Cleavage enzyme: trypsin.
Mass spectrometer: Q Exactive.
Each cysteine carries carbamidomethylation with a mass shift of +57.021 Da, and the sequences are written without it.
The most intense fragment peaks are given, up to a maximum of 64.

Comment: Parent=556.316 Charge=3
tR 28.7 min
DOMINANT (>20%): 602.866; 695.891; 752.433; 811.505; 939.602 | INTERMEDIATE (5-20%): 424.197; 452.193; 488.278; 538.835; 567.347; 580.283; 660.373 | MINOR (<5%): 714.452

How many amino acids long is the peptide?
Residue count: 15.

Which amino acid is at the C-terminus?
The residue is arginine (R).

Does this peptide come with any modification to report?
The answer is no.

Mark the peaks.
y4 (488.28), y6 (714.45), y7 (811.51), y8 (939.60), y9^2 (538.84), y10^2 (567.35), y11^2 (602.87), y12^2 (660.37), y13^2 (695.89), y14^2 (752.43)

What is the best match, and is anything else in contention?
1) YLADAGHKPLLLEAR	99%

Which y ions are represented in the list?
y4, y6, y7, y8, y9, y10, y11, y12, y13 and y14.

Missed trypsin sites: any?
None present.

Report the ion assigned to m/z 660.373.
The annotation at m/z 660.373 is y12^2, which stands for the last 12 residues (DAGHKPLLLEAR), charge 2+.

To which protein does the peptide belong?
15-cis-phytoene desaturase, chloroplastic/chromoplastic (PDS, Q07356), residues 110 to 124; number of other genes with the same peptide: 2.